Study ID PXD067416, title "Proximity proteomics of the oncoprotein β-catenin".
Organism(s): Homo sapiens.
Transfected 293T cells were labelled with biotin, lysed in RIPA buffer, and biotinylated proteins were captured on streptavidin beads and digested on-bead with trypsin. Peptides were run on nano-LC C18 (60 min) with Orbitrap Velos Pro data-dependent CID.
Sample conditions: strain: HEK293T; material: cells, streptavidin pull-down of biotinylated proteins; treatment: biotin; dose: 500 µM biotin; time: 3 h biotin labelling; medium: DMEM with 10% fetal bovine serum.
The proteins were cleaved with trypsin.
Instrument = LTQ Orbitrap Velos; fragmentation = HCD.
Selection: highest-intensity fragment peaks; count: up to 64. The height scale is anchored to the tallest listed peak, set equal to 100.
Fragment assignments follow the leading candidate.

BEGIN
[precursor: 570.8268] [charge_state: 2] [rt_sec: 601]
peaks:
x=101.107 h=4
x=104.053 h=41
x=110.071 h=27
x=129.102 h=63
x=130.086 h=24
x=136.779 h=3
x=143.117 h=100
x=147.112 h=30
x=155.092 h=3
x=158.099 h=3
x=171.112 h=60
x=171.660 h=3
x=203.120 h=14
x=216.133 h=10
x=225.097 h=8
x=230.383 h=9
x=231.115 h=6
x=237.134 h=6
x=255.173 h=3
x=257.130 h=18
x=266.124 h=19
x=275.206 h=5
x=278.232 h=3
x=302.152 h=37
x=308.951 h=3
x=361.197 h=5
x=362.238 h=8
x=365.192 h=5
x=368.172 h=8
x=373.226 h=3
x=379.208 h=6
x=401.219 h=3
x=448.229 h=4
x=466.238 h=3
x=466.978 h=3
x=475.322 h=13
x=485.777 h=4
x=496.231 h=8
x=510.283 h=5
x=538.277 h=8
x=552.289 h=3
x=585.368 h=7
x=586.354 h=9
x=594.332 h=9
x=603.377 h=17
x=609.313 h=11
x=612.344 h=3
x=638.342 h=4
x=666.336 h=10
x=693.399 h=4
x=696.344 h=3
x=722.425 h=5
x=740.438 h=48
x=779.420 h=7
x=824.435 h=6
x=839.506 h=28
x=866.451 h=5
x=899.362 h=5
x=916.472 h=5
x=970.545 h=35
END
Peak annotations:
* 147.112 = y1
* 275.206 = y2
* 362.238 = y3
* 475.322 = y4
* 603.377 = y5
* 740.438 = y6
* 839.506 = y7
* 970.545 = y8
* 485.777 = y8++
* 171.112 = b2
* 302.152 = b3
* 401.219 = b4
* 538.277 = b5
* 666.336 = b6
* 779.420 = b7
* 866.451 = b8
* 129.102 = y1-H2O
* 130.086 = y1-NH3
* 585.368 = y5-H2O
* 586.354 = y5-NH3
* 722.425 = y6-H2O
* 143.117 = a2
* 373.226 = a4
* 510.283 = a5
* 638.342 = a6
* 203.120 = int VM-CO
* 216.133 = int SK
* 231.115 = int VM
* 237.134 = int VH
* 266.124 = int HQ
* 365.192 = int VHQ
* 368.172 = int MVH
* 379.208 = int HQL
* 466.238 = int HQLS
* 496.231 = int MVHQ
* 101.107 = Imm-K
* 104.053 = Imm-M
* 110.071 = Imm-H
Peptide call: AVMVHQLSKK
Chance of being right: 0.99
Molecular formula: C50H89N15O13S
Theoretical neutral mass: 1139.6485 Da
Explained intensity: 86%
Bond coverage: 8 of 9
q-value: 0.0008
Residues the ladder does not order: A1-V2